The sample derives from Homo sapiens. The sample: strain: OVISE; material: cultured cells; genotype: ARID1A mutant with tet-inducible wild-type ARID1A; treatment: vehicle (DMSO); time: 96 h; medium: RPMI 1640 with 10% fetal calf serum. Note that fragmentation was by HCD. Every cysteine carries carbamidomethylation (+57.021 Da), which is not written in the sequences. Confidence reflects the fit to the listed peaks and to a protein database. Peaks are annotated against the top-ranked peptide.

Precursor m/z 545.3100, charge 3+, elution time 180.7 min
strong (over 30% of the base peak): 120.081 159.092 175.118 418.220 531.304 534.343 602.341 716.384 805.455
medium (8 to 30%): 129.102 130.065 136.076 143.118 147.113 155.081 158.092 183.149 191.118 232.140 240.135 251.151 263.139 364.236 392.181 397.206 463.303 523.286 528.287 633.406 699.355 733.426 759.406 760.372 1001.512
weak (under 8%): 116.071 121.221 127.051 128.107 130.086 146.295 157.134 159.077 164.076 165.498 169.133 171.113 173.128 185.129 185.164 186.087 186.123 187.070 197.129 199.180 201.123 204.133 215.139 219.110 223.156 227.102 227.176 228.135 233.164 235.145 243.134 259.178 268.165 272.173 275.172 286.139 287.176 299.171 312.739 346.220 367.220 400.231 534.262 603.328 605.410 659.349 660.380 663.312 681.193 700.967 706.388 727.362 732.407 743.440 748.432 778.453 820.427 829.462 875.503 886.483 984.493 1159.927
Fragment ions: 143.118 (internal VA-CO) | 157.134 (internal AL-CO) | 158.092 (y1-NH3) | 159.092 (Imm-W) | 171.113 (internal VA) | 175.118 (y1) | 185.129 (internal AL) | 186.087 (internal NA) | 199.180 (internal LL-CO) | 223.156 (a2) | 227.176 (internal LL) | 228.135 (internal IN) | 232.140 (y2) | 251.151 (b2) | 286.139 (internal AVD) | 299.171 (internal INA) | 346.220 (b3-H2O) | 364.236 (b3) | 418.220 (y3) | 463.303 (b4) | 531.304 (y4) | 534.343 (b5) | 602.341 (y5) | 605.410 (a6) | 633.406 (b6) | 699.355 (y6-NH3) | 716.384 (y6) | 748.432 (b7) | 805.455 (b8) | 829.462 (y7) | 886.483 (y8) | 984.493 (y9-NH3) | 1001.512 (y9)
Best hit: HLLVAVDGINALWGR
Estimated confidence: 0.99
Elemental formula: C75H120N22O19; Calculated mass: 1632.9100 Da; Bonds covered: 13 of 14; From protein: Small ribosomal subunit protein mS29 (DAP3, P51398); Position in protein: 257-271; Organism: Homo sapiens; Observed mass: 1632.908 Da